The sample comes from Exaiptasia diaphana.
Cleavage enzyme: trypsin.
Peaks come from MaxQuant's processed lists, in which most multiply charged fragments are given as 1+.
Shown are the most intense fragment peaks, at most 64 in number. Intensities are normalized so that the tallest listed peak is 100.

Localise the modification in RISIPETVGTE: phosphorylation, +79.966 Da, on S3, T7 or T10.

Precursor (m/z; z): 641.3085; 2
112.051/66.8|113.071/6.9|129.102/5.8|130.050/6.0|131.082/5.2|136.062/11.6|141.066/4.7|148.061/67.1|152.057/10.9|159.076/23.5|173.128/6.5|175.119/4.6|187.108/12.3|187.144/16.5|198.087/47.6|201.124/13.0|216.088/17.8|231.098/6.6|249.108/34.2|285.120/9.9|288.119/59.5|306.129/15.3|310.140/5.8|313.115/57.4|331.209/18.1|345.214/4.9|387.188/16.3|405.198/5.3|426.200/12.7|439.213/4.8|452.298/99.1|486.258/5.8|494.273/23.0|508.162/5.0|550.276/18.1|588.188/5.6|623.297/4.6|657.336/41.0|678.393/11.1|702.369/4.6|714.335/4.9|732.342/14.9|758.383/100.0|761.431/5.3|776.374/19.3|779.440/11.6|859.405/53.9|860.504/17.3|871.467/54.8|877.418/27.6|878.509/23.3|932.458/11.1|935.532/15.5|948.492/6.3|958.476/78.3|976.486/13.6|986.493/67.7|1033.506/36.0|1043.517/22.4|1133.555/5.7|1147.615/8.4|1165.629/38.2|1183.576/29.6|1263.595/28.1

Modified at S3: RIS(ph)IPETVGTE. The fragment evidence, b(4) at 550.276, y(7) at 732.342 and b(6) at 776.374, agrees with S3 but not with T7. y(2) at 249.108, b(7) at 877.418 and b(9) at 1033.506 can be matched with the modification on S3, but not with it on T10.

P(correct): 0.99
Annotated peaks:
m/z 452.298: b(4)-H3PO4
m/z 958.476: b(8)-H2O
m/z 148.061: y(1)
m/z 288.119: y(3)-H2O
m/z 859.405: b(7)-H2O
m/z 1033.506: b(9)
m/z 249.108: y(2)
m/z 877.418: b(7)
m/z 159.076: internal-GT
m/z 878.509: b(8)-H3PO4
m/z 776.374: b(6)
m/z 550.276: b(4)
m/z 387.188: y(4)-H2O
m/z 935.532: b(9)-H3PO4
m/z 306.129: y(3)
m/z 732.342: y(7)
m/z 976.486: b(8)
m/z 201.124: internal-TV
m/z 779.440: b(7)-H3PO4
m/z 678.393: b(6)-H3PO4
m/z 231.098: y(2)-H2O
m/z 173.128: internal-TV-CO
m/z 948.492: a(8)
m/z 130.050: y(1)-H2O
m/z 405.198: y(4)
m/z 131.082: internal-GT-CO
m/z 714.335: y(7)-H2O
m/z 439.213: b(7)++
m/z 141.066: internal-GT-H2O